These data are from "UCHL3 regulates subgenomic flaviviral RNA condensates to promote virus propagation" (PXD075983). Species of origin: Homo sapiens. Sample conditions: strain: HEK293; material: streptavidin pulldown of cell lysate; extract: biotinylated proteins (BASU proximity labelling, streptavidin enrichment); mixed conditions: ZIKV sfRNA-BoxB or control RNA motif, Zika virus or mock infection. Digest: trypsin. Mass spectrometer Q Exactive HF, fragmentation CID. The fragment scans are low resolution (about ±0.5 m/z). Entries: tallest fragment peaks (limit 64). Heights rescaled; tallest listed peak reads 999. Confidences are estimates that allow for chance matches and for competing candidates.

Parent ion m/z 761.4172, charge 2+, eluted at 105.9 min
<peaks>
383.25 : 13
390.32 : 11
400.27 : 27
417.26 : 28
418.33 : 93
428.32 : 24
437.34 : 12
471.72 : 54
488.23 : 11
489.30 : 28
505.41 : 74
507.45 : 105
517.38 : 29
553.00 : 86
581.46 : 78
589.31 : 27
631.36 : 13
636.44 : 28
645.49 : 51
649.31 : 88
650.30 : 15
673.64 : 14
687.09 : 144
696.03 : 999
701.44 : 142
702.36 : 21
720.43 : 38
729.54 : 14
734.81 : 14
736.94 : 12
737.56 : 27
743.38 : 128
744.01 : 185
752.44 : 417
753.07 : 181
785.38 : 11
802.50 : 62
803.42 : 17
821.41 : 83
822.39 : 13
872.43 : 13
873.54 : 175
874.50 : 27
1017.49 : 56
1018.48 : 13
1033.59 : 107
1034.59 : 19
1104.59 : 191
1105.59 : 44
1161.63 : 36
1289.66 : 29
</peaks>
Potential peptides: {"[+304.2071]-LSPVTAC[+57.0215]AGQTL": "99%"}
Mods: a TMTpro tag on the N-terminus and carbamidomethylation on C7 | Elemental formula: C59[13C]7H113N15[15N]2O21S | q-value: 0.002 | Observed mass: 1520.820 Da
Fragment ions: 489.30 [y5] | 649.31 [y6] | 720.43 [y7] | 821.41 [y8] | 1017.49 [y10] | 505.41 [b2] | 701.44 [b4] | 802.50 [b5] | 873.54 [b6] | 1033.59 [b7] | 1161.63 [b9] | 1289.66 [b10] | 400.27 [y4-H2O] | 390.32 [a1] | 418.33 [b1 or y4] | 1104.59 [y11 or b8] | 752.44 [prec-H2O^2] | 650.30 [y6 isotope] | 822.39 [y8 isotope] | 874.50 [b6 isotope] | 1018.48 [y10 isotope] | 1034.59 [b7 isotope]